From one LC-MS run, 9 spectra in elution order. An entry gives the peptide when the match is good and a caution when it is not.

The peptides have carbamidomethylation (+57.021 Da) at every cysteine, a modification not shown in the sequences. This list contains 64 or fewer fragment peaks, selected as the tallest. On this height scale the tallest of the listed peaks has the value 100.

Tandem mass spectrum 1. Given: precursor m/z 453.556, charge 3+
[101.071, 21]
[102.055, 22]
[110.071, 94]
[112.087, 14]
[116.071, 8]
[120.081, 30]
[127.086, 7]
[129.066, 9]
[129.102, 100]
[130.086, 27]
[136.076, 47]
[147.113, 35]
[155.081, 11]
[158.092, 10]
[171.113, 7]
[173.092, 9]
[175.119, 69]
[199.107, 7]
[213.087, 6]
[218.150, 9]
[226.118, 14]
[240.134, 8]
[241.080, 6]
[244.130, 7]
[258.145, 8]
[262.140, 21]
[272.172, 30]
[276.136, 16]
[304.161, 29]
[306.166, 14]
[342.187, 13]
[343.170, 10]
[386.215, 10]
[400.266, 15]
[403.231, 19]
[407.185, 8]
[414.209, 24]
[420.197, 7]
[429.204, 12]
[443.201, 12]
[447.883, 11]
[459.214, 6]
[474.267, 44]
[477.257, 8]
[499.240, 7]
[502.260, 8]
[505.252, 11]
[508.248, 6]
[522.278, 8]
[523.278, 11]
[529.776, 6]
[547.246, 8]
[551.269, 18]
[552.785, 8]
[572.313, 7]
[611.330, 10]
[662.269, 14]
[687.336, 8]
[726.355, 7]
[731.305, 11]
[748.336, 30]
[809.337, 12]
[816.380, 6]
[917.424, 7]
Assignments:
y1 +R: 175.12
y3 +ID: 403.23
y4 +A: 474.27
y5 +H: 611.33
y5^2: 306.17
y6 +D: 726.36
b3 +RGQ: 342.19
b4 +Y: 505.25
b6 +QD: 748.34
b7^2 +H: 443.20
y1-NH3: 158.09
b6-NH3: 731.31
a4: 477.26
prec-NH3^3: 447.88
imm. Q: 101.07
imm. H: 110.07
imm. R-NH3: 112.09
imm. Y: 136.08
Leading candidate: RGQYQDHAIDR (almost certain, 99%)
Mods: none; Calculated monoisotopic mass: 1357.6487 Da; Species: Homo sapiens; Measured neutral mass: 1357.646 Da; Termini: one end was not made by the enzyme; Residues whose order the peaks leave open: R1-Q3, I9-D10

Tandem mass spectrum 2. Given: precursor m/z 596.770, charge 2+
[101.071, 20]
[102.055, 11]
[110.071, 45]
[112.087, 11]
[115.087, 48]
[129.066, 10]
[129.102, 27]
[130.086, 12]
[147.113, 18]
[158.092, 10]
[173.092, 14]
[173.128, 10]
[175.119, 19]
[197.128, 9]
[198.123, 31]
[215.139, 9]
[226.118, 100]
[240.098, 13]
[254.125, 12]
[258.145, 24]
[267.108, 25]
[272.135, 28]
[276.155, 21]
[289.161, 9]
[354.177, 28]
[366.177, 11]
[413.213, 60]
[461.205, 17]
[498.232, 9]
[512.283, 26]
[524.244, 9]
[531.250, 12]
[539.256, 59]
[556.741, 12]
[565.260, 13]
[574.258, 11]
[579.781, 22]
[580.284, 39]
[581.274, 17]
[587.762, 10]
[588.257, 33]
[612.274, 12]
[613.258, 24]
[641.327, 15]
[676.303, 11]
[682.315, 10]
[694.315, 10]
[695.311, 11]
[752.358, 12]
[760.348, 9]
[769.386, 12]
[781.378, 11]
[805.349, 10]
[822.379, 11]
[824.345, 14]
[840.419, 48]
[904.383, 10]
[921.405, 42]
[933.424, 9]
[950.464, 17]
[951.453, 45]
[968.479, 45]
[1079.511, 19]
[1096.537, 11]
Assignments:
y1 +R: 175.12
y3 +GG: 289.16
y5 +YQ: 580.28
y6 +D: 695.31
y7 +E: 824.35
y8 +P: 921.41
y8^2: 461.21
y9^2 +R: 539.26
b2 +N[Deamidated]R: 272.14
b4 +PE: 498.23
b5 +D: 613.26
b7 +YQ: 904.38
y1-NH3: 158.09
b2-H2O: 254.13
prec-H2O^2: 587.76
prec-NH3^2: 588.26
imm. Q: 101.07
imm. E: 102.06
imm. R-NH3: 112.09
Leading candidate: N[Deamidated]RPEDYQGGR (highly likely, 90%)
Mods: deamidation on N1; Calculated monoisotopic mass: 1191.5269 Da; Species: Homo sapiens; Measured neutral mass: 1191.525 Da; Residues whose order the peaks leave open: Y6-Q7

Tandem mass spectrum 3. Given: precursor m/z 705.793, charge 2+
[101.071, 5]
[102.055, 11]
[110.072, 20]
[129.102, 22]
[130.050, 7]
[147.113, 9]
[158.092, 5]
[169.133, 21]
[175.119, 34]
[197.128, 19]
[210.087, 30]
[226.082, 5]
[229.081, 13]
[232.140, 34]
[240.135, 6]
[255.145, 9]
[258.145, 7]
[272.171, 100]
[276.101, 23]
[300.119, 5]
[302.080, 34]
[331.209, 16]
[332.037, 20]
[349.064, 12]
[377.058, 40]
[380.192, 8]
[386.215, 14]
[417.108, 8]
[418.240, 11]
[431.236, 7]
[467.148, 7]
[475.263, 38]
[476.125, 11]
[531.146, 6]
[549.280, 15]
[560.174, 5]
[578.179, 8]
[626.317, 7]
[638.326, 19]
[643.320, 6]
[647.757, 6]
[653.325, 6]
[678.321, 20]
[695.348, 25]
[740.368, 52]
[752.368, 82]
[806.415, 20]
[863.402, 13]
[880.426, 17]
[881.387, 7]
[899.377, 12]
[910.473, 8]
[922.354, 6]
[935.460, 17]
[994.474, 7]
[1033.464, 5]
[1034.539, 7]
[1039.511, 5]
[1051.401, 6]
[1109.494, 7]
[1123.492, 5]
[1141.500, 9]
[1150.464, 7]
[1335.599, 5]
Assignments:
y1 +R: 175.12
y2 +G: 232.14
y3 +V: 331.21
y4 +S: 418.24
y5 +G: 475.26
y6 +Y: 638.33
y7 +G: 695.35
y8 +G: 752.37
y9 +Q: 880.43
y10 +N: 994.47
y11 +D: 1109.49
b3 +D[Dehydrated]GM[Oxidation]: 302.08
b4 +D: 417.11
b5 +N: 531.15
y1-NH3: 158.09
y7-NH3: 678.32
y9-NH3: 863.40
b5-CH4SO: 467.15
imm. Q: 101.07
Leading candidate: D[Dehydrated]GM[Oxidation]DNQGGYGSVGR (highly likely, 85%)
Mods: dehydration on D1 and oxidation on M3; Calculated monoisotopic mass: 1409.5630 Da; Species: Homo sapiens; Measured neutral mass: 1409.571 Da; Residues whose order the peaks leave open: D1-M3

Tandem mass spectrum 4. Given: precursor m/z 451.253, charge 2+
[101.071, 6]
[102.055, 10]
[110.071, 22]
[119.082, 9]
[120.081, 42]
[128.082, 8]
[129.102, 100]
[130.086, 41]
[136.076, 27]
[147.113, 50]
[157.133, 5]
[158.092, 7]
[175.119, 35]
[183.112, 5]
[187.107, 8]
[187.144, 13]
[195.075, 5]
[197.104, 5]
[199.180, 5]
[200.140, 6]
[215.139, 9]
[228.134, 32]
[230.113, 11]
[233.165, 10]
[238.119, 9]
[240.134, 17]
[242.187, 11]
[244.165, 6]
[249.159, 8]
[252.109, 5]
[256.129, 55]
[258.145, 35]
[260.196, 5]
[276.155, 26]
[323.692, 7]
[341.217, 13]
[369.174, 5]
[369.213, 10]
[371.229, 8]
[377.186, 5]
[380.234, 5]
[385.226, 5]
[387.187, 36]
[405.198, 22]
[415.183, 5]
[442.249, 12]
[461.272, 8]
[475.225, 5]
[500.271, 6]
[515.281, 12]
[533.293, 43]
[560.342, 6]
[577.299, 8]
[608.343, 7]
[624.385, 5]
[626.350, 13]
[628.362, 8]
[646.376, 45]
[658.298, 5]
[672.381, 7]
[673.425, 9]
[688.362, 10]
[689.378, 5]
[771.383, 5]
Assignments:
y1 +K: 147.11
y2 +E: 276.16
y3 +E: 405.20
y4 +K: 533.29
y5 +L: 646.38
y5^2: 323.69
y6^2 +L: 380.23
b2 +[Formyl]-NL: 256.13
b3 +L: 369.21
b4^2 +K: 249.16
b5 +E: 626.35
y1-H2O: 129.10
y1-NH3: 130.09
y2-H2O: 258.15
y3-H2O: 387.19
y4-H2O: 515.28
y5-H2O: 628.36
y6-H2O^2: 371.23
b2-H2O: 238.12
b5-H2O: 608.34
a2: 228.13
a3: 341.22
prec-H2O^2: 442.25
internal LK: 242.19
internal LKEE: 500.27
imm. E: 102.06
Leading candidate: [Formyl]-NLLKEEK (highly likely, 90%)
Mods: formylation on the N-terminus; Calculated monoisotopic mass: 900.4916 Da; Measured neutral mass: 900.491 Da; Residues whose order the peaks leave open: none

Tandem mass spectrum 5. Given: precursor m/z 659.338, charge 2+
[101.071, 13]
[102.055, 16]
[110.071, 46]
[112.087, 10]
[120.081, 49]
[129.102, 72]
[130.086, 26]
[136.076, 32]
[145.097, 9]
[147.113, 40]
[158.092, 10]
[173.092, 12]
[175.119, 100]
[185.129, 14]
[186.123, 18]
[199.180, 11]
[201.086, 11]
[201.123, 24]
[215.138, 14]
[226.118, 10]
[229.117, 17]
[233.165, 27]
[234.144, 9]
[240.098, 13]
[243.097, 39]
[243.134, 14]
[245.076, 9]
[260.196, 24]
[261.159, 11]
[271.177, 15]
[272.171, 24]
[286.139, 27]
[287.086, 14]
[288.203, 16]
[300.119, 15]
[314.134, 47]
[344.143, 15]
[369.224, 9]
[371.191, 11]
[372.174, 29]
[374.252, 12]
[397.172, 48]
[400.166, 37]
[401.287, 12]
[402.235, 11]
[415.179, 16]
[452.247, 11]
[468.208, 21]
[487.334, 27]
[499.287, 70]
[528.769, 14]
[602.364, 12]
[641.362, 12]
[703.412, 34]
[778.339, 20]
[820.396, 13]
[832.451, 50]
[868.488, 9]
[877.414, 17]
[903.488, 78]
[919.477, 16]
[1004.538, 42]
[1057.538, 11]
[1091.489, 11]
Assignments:
y1 +R: 175.12
y3 +AK: 374.25
y4 +L: 487.33
y5 +D: 602.36
y6 +T: 703.41
y7 +E: 832.45
y8 +A: 903.49
y8^2: 452.25
y9 +T: 1004.54
b2 +[Formyl]-VD: 243.10
b3 +A: 314.13
b4 +T: 415.18
y1-NH3: 158.09
b4-H2O: 397.17
b5-H2O: 468.21
a3: 286.14
imm. E: 102.06
imm. R-NH3: 112.09
Leading candidate: [Formyl]-VDATAETDLAKR (highly likely, 90%)
Mods: formylation on the N-terminus; Calculated monoisotopic mass: 1316.6572 Da; Species: Homo sapiens; Measured neutral mass: 1316.661 Da; Residues whose order the peaks leave open: V1-D2, A10-K11

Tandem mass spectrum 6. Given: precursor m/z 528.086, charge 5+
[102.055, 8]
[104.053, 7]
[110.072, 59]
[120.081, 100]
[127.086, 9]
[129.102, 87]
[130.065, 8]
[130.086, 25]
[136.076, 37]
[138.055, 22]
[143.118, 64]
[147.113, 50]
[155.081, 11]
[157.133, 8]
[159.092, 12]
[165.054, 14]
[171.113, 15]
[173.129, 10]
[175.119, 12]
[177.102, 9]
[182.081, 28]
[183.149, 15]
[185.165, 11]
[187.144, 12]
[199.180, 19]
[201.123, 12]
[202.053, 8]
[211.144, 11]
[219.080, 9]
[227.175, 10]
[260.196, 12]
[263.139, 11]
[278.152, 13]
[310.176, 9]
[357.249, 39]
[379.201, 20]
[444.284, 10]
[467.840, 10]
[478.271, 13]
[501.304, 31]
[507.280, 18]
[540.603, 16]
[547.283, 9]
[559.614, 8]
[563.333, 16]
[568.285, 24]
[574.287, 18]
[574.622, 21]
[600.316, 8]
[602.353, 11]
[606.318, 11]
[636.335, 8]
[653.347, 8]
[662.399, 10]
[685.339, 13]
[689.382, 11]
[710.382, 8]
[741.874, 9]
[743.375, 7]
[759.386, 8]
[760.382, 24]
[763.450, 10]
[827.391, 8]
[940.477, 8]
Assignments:
y1 +K: 147.11
y2 +L: 260.20
y3 +P: 357.25
y4 +S: 444.28
y5 +G: 501.30
y6 +T: 602.35
y7 +S: 689.38
b2 +AM[Oxidation]: 219.08
b12^2: 685.34
b13^2 +L: 741.87
b14^3 +H: 540.60
b15^3 +T: 574.29
b21^3: 760.38
y1-H2O: 129.10
y1-NH3: 130.09
b2-CH4SO: 155.08
imm. E: 102.06
imm. M: 104.05
imm. H: 110.07
b15^3+i: 574.62
Leading candidate: AM[Oxidation]KPVETHSLQMLHTILSTGSPLK at M+1 (highly likely, 85%); else AMKPVETHSLQM[Oxidation]LHTILSTGSPLK at M+1 (less likely, 10%)
Mods: oxidation on M2; Calculated monoisotopic mass: 2634.3873 Da; Species: Homo sapiens; Measured neutral mass: 2635.394 Da (M+1 peak); Residues whose order the peaks leave open: A1-M2, K3-M12

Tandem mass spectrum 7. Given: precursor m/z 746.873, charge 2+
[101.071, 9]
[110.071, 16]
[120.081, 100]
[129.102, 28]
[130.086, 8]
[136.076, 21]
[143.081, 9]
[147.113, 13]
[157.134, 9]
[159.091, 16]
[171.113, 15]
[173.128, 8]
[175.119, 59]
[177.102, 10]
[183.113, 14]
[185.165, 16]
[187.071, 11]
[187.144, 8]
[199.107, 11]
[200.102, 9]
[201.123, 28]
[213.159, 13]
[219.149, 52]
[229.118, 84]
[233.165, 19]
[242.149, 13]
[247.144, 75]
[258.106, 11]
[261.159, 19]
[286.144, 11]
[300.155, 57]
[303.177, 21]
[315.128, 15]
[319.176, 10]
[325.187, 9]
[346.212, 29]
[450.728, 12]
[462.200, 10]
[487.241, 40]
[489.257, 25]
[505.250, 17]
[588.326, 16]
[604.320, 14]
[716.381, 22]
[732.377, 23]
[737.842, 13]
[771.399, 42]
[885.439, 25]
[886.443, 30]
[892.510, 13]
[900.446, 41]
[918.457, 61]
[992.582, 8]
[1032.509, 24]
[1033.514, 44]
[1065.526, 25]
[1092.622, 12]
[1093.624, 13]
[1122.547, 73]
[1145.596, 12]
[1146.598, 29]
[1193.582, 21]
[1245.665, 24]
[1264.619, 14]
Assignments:
y1 +R: 175.12
y2 +Q: 303.18
y3 +W[Oxidation]: 505.25
y4 +V: 604.32
y5 +Q: 732.38
y6 +W: 918.46
y7 +F: 1065.53
y8 +G: 1122.55
y9 +A: 1193.58
y10 +A: 1264.62
b2 +LD: 229.12
b3 +A: 300.16
y3-H2O: 487.24
a2: 201.12
internal AAG: 200.10
internal DAA: 258.11
internal DAAG: 315.13
imm. Q: 101.07
imm. F: 120.08
imm. W: 159.09
Leading candidate: LDAAGFWQVW[Oxidation]QR (about even, 45%); else LDAAGFW[Oxidation]QVWQR (less likely, 30%)
Measured neutral mass: 1491.731 Da

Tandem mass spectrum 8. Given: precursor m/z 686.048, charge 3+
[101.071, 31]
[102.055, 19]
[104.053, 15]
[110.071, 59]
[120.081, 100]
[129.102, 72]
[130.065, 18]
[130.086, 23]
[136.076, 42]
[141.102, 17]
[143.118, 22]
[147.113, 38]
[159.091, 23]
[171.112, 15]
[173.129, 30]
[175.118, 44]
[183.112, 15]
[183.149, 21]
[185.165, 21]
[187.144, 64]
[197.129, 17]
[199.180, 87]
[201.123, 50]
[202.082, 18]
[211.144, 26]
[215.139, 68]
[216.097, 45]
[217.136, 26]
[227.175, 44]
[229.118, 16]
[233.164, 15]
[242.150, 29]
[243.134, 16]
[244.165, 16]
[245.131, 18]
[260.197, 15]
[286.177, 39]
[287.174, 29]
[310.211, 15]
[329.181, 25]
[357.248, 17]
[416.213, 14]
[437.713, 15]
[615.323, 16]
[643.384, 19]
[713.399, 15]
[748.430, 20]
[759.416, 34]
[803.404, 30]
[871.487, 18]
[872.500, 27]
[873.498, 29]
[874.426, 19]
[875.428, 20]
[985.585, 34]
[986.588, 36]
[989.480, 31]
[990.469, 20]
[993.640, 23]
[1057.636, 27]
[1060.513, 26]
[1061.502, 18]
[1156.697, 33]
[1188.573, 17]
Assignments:
y1 +K: 147.11
y4 +HLW[Dioxidation]: 615.32
y6 +TS: 803.40
y7 +W: 989.48
y8 +A: 1060.51
y9 +Q: 1188.57
b2 +LS: 201.12
b4 +SQ: 416.21
y1-H2O: 129.10
y1-NH3: 130.09
b2-H2O: 183.11
a2: 173.13
imm. Q: 101.07
imm. H: 110.07
imm. W: 159.09
Leading candidate: LSSQLILLQAWTSHLW[Dioxidation]K (highly likely, 85%)
Mods: dioxidation on W16; Calculated monoisotopic mass: 2055.1153 Da; Species: Homo sapiens; Measured neutral mass: 2055.122 Da; Residues whose order the peaks leave open: L1-S2, S3-Q4, T12-S13, H14-W16

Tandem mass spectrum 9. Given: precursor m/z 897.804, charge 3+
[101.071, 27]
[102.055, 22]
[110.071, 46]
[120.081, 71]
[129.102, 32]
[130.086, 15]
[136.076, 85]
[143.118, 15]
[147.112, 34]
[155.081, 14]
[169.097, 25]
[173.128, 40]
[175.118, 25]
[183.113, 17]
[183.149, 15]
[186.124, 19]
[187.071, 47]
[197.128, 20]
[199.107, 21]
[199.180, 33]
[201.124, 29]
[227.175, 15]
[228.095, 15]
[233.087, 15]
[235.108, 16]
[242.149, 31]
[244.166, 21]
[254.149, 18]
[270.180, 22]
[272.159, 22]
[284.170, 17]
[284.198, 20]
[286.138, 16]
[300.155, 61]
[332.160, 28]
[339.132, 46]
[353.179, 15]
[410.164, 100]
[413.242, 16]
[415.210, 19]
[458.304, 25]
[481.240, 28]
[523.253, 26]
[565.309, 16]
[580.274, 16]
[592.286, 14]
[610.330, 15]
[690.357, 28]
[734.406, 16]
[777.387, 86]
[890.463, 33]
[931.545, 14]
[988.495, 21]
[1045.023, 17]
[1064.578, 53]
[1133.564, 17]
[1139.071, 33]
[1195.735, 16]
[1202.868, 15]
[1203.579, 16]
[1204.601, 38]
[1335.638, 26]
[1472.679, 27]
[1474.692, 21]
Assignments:
y1 +K: 147.11
y2 +H: 284.17
y3 +M: 415.21
y10: 1133.56
y11 +A: 1204.60
y12 +M: 1335.64
y13 +H: 1472.68
y18^2: 988.50
y19^2 +L: 1045.02
y21^2 +ST: 1139.07
b2 +EG: 187.07
b3 +I: 300.16
b4 +I: 413.24
y1-H2O: 129.10
y1-NH3: 130.09
a1: 102.06
a3: 272.16
imm. Q: 101.07
imm. H: 110.07
imm. Y: 136.08
Leading candidate: EGIISTLGYVAIHMAGVQTGLYMHK at M+2 (highly likely, 90%)
Mods: none; Calculated monoisotopic mass: 2688.3768 Da; Species: Homo sapiens; Measured neutral mass: 2690.390 Da (M+2 peak); Residues whose order the peaks leave open: E1-G2, S5-T6, G8-I12, G16-Y22

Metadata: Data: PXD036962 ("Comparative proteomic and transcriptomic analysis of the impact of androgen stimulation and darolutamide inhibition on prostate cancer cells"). Biological source: Homo sapiens. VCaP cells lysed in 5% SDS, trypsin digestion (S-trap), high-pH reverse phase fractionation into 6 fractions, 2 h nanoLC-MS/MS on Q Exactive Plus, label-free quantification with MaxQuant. The digestion used trypsin. These are HCD spectra acquired on Q Exactive Plus.